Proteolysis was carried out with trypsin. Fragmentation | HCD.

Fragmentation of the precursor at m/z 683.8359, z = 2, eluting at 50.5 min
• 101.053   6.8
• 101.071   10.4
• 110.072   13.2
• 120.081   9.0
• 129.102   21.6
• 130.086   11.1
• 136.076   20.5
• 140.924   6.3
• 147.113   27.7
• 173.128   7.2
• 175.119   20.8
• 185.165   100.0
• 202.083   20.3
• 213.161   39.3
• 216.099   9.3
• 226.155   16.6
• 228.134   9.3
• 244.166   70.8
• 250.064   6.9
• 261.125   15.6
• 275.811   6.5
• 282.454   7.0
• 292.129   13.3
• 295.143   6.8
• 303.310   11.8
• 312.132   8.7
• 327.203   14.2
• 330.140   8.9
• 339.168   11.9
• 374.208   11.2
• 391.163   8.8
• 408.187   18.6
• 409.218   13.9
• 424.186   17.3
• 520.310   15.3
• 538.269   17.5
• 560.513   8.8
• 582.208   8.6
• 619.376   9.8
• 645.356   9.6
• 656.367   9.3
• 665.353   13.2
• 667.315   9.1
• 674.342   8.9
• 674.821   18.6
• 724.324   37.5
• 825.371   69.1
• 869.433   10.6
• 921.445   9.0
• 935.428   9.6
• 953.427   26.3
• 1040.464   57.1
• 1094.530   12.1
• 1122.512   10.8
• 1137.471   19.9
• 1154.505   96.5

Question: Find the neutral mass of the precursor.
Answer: The value is 1365.657 Da, the product of (m/z − 1.00728) and 2.

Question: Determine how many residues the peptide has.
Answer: 12 amino acid residues.

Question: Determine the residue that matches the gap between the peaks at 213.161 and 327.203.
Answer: The spacing comes out at 114.042. That corresponds to asparagine (N), residue mass 114.043.

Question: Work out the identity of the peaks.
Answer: y1 175.119 | y3 409.218 | y4 538.269 | y6 724.324 | y7 825.371 | y8 953.427 | y9 1040.464 | y10 1154.505 | b2 213.161 | b3 327.203 | y8-H2O 935.428 | y10-NH3 1137.471 | a2 185.165 | prec-H2O++ 674.821 | int(NS) 202.083 | int(SQ) 216.099 | int(IN) 228.134 | int(NSQ-H2O) 312.132 | int(NSQ) 330.140 | Imm-Q 101.071 | Imm-F 120.081

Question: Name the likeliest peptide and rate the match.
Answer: VINSQTGEESFR [confident]

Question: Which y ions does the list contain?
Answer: y1, y3, y4, y6, y7, y8, y9 and y10.

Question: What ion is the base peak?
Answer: You are looking at a2 at m/z 185.165, which corresponds to the first 2 residues (VI), charge 1+, minus CO.

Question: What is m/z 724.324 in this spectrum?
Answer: m/z 724.324: y6, the last 6 residues (GEESFR), charge 1+.

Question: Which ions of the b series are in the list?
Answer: b2 and b3.